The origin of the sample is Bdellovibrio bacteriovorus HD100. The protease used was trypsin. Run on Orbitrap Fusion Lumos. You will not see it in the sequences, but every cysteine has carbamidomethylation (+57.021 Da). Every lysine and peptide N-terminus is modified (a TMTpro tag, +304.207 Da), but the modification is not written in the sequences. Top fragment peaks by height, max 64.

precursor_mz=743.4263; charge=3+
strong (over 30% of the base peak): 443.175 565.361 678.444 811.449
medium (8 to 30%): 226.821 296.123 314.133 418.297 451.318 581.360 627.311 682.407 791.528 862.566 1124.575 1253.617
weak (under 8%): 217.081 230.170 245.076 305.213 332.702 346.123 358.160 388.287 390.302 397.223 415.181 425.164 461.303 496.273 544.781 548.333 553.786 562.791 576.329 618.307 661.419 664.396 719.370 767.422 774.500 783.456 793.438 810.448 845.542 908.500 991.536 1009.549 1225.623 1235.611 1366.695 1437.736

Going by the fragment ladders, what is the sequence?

The precursor at m/z 743.4263, charge 3+, has a neutral mass of 2227.257 Da.

y series, read from the C-terminus, beginning at water plus a proton (19.018):
y1 451.318: +432.300 = K(+304.21)
y2 565.361: +114.043 = N
y3 678.444: +113.083 = L/I
y4 791.528: +113.084 = L/I
y5 862.566: +71.038 = A
How far from the last y ion to MH+? 1365.70 = a gap that this step does not resolve

With a proton (1.007) as the starting point, the b ladder from the N-terminus reads:
b1 418.297: +417.290 = L/I with the terminal +304.21
b2 581.360: +163.063 = Y
b3 682.407: +101.047 = T
b4 811.449: +129.042 = E
b5 908.500: +97.051 = P
b6 1009.549: +101.049 = T
b7 1124.575: +115.026 = D
b8 1253.617: +129.042 = E
b9 1366.695: +113.078 = L/I
b10 1437.736: +71.041 = A

Answer: the peptide is LYTEPTDEIALLNK, with calculated mass 2227.260 Da. The steps do not tell L from I, so the letters chosen there are not shown by the ladders.

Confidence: confident, 99%
Fragment matches: {"451.318": "y1", "565.361": "y2", "678.444": "y3", "791.528": "y4", "862.566": "y5", "418.297": "b1", "581.360": "b2", "682.407": "b3", "811.449": "b4", "908.500": "b5", "1009.549": "b6", "1124.575": "b7", "1253.617": "b8", "1366.695": "b9", "1437.736": "b10", "548.333": "y2-17", "661.419": "y3-17", "774.500": "y4-17", "845.542": "y5-17", "664.396": "b3-18", "793.438": "b4-18", "991.536": "b6-18", "1235.611": "b8-18", "390.302": "a1", "783.456": "a4", "1225.623": "a8", "217.081": "internal TD", "245.076": "internal DE", "296.123": "internal PTD-18", "314.133": "internal PTD", "346.123": "internal TDE", "358.160": "internal DEI", "443.175": "internal EPTD", "305.213": "tag ion"}